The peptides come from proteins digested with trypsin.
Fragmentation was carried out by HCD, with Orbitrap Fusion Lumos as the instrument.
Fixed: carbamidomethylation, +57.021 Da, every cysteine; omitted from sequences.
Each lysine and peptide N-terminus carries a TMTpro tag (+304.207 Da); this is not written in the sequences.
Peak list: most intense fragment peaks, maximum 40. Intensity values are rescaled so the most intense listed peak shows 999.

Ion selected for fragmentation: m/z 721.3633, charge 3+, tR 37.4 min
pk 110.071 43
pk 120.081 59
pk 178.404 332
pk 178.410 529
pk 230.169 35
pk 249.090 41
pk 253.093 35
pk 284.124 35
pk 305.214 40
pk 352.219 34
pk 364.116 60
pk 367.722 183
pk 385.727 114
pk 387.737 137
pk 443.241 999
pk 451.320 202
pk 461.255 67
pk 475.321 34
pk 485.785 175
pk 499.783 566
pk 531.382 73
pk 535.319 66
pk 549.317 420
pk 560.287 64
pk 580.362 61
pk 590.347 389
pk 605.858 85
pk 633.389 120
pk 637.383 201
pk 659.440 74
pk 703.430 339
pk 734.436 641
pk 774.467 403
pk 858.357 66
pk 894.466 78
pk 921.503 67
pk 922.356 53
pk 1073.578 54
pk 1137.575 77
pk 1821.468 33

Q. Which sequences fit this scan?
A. GLDIAM(ox)TDMCPGEK, probability 0.99

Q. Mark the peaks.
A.
mz,ion
451.320,y1
580.362,y2
637.383,y3
734.436,y4
367.722,y4++
894.466,y5
475.321,b2
590.347,b3
703.430,b4
774.467,b5
921.503,b6
1137.575,b8
1073.578,b8-CH4SO
284.124,int PGE
364.116,int M(ox)TD
305.214,tag ion

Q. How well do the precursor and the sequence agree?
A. Error in ppm: -1.6 (calculated m/z 721.3644).

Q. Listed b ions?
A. b2, b3, b4, b5, b6 and b8.

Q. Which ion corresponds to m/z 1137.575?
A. For m/z 1137.575, the assignment is b8: the first 8 residues (GLDIAMTD), charge 1+.